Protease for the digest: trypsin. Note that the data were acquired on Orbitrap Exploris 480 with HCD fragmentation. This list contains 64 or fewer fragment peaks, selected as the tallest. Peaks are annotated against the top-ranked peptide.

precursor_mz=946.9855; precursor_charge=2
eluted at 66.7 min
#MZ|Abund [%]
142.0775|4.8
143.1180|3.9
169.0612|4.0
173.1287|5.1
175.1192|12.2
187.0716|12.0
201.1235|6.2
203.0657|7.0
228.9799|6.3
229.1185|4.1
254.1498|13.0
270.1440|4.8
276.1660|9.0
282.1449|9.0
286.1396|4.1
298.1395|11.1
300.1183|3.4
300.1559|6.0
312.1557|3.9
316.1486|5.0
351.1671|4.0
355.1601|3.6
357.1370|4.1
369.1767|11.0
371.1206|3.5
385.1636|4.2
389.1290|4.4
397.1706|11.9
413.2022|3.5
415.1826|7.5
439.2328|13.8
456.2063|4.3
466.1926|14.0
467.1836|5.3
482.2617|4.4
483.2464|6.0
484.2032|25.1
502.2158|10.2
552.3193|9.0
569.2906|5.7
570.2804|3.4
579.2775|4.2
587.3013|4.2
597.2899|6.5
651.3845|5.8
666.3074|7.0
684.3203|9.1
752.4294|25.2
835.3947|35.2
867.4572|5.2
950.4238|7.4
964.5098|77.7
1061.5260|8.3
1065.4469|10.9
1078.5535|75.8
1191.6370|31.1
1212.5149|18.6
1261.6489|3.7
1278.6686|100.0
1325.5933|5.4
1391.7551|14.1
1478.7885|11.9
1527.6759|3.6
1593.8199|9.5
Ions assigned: -
Best hit: no reliable match
Observed mass: 1891.956 Da